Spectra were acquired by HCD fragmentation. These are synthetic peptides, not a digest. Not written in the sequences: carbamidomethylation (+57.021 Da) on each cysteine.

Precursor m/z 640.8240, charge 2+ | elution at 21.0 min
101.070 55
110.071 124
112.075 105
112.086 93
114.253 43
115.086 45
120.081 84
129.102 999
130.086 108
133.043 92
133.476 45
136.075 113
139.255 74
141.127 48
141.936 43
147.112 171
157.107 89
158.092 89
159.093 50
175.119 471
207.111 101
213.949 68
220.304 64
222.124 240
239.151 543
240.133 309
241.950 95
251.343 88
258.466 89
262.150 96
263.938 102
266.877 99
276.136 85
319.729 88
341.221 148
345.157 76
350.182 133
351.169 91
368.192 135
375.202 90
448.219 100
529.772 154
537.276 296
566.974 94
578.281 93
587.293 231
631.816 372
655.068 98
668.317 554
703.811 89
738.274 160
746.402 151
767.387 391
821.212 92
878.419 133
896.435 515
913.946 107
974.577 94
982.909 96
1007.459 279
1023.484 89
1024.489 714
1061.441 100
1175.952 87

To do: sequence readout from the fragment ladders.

The precursor appears at m/z 640.8240 with charge 2+; its neutral mass is 1279.633 Da.

y ions: C-terminus first, starting mass water plus a proton (19.018):
y1 175.119: +156.101 = R
y2 262.150: +87.031 = S
y4 537.276: +275.126 = a gap that could be F + Q, or K + M(+15.99)
y5 668.317: +131.041 = M
y6 767.387: +99.070 = V
y7 896.435: +129.048 = E
y8 1024.489: +128.054 = Q
MH+ minus the last y ion: 256.15 = a gap that could be K + Q

So far the sequence reads <256.15>QEVM<275.126>SR, with masses in place of the unread parts.

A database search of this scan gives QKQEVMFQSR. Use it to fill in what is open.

QK accounts for the 256.15 gap (calc. 256.154).
FQ accounts for the 275.126 gap (calc. 275.127).
The whole peptide comes to 1279.634 Da, against 1279.633 measured.

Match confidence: firm
Labelled peaks:
101.070 a1
112.086 immonium R-NH3
120.081 immonium F
157.107 y1-H2O
158.092 y1-NH3
175.119 y1
239.151 b2-H2O
240.133 b2-NH3
262.150 y2
276.136 FQ internal
368.192 b3-NH3
537.276 y4
631.816 p-H2O^2
668.317 y5
767.387 y6
878.419 y7-H2O
896.435 y7
1007.459 y8-NH3
1024.489 y8